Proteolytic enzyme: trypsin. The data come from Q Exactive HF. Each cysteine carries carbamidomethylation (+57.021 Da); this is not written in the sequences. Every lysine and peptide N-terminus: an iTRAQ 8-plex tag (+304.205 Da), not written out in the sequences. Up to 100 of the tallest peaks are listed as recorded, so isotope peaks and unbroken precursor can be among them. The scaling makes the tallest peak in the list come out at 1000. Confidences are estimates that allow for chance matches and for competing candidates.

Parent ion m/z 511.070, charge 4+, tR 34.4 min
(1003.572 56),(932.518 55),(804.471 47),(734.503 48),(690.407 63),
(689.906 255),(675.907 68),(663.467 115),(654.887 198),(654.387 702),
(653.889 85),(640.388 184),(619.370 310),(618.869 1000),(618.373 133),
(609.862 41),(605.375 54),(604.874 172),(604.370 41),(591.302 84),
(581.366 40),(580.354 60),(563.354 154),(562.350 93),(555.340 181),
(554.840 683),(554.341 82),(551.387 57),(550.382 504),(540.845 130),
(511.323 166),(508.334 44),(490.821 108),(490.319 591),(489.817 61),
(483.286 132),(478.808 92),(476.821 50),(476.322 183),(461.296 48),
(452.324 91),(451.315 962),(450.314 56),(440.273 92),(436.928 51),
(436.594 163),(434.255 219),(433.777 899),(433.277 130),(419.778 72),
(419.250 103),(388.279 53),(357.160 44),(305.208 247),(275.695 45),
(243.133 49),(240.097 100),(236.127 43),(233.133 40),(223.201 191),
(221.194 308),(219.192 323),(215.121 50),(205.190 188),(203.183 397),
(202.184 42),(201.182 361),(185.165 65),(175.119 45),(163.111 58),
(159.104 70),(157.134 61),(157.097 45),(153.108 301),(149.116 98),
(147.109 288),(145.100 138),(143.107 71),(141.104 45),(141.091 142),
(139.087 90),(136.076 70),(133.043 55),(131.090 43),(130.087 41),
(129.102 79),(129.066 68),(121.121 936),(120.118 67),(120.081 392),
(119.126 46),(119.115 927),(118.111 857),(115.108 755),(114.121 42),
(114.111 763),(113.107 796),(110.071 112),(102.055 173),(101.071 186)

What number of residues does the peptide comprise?
10 amino acid residues.

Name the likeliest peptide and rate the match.
* EKLEQAAIVK, 0.99

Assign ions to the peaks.
101.07 imm. Q; 102.06 imm. E; 113.11 tag reporter; 114.11 tag reporter; 114.12 tag reporter; 115.11 tag reporter; 118.11 tag reporter; 119.12 tag reporter; 120.12 tag reporter; 121.12 tag reporter; 243.13 int. LE; 275.70 y2^2; 305.21 tag ion; 433.78 b2^2; 434.26 b1; 451.32 y1; 490.32 b3^2; 490.82 b3^2 13C; 550.38 y2; 551.39 y2 13C; 554.84 b4^2; 555.34 b4^2 13C; 609.86 b5-H2O^2; 618.87 b5^2; 619.37 b5^2 13C; 654.39 b6^2; 654.89 b6^2 13C; 663.47 y3; 689.91 b7^2; 690.41 b7^2 13C; 734.50 y4

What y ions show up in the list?
y1, y2, y3 and y4.